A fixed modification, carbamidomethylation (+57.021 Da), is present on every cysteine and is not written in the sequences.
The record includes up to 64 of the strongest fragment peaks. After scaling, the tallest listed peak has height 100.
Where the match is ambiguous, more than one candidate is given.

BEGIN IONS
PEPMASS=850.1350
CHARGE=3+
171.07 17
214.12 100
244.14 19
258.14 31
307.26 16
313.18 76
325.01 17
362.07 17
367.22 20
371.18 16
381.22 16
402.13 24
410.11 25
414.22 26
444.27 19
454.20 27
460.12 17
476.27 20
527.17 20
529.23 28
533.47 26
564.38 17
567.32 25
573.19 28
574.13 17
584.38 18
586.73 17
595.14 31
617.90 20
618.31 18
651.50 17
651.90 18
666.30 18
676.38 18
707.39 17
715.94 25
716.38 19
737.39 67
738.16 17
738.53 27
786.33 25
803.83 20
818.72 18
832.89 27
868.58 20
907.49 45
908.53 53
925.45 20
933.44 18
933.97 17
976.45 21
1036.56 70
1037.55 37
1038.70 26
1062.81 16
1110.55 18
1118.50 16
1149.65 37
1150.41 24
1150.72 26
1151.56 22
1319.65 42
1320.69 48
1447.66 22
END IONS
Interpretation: VNVLTGVMATDQGLIEGIAHQLLR
Confidence in the match: 0.99
Other candidates: none found
Modifications: none
Theoretical neutral mass: 2547.3843 Da
Mass error: -0.4 ppm
Backbone bonds with an ion: 13 of 23
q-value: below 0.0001
Protein: Photosystem I assembly BtpA (Tery_4795, Q10VH8)
Position in protein: 118-141
Measured neutral mass: 2547.383 Da
Stretches of unproven order: V1-N2, L4-T5, M8-A9, T10-D11, G13-L14, G17-I18, A19-H20, Q21-R24
Fragment matches:
b2 214.12
b3 313.18
y8^2 454.20
b5 527.17
y4 529.23
b6-NH3 567.32
b6 584.38
y12-H2O^2 651.50
y5 or b7-NH3 666.30
y6 737.39
y15^2 832.89
y8 907.49
y17^2 933.97
y9 1036.56
y9 isotope 1037.55
y21^2 1118.50
y10 1149.65
y12 1319.65
y13 1447.66

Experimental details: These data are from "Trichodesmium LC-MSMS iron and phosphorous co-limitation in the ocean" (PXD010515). Sample: Trichodesmium erythraeum IMS101. The sample: strain: IMS101. Digestion enzyme: trypsin. Instrument used: Orbitrap Fusion. Expect fragment mass errors of up to 0.5 m/z.